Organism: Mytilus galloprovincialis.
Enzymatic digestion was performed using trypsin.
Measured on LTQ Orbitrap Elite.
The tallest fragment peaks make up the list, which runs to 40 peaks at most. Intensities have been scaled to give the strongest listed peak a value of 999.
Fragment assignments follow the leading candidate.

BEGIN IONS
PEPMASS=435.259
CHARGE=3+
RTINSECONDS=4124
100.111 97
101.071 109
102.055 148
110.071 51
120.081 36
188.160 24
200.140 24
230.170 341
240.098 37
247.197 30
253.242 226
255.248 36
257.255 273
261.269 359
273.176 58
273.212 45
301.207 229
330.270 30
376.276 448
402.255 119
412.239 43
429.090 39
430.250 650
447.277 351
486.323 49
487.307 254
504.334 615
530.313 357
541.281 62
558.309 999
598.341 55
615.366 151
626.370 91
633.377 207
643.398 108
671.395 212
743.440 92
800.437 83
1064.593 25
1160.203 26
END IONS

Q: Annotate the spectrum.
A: 376.276 -> y1; 504.334 -> y2; 633.377 -> y3; 301.207 -> b1; 430.250 -> b2; 558.309 -> b3; 671.395 -> b4; 800.437 -> b5; 486.323 -> y2-H2O; 487.307 -> y2-NH3; 615.366 -> y3-H2O; 412.239 -> b2-H2O; 541.281 -> b3-NH3; 273.212 -> a1; 402.255 -> a2; 530.313 -> a3; 643.398 -> a4; 101.071 -> imm(Q); 102.055 -> imm(E); 230.170 -> whole tag

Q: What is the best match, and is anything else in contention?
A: (tmt)-AEQLEQK(tmt)
Reliability: 99%

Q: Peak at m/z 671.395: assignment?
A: m/z 671.395 is due to b4, that is, the first 4 residues (AEQL), charge 1+.

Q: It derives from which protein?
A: Tropomyosin (P91958), residues 22 to 28 (shared; other genes: 1).

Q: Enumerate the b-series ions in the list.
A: b1, b2, b3, b4 and b5.

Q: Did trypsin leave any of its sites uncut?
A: The peptide contains none.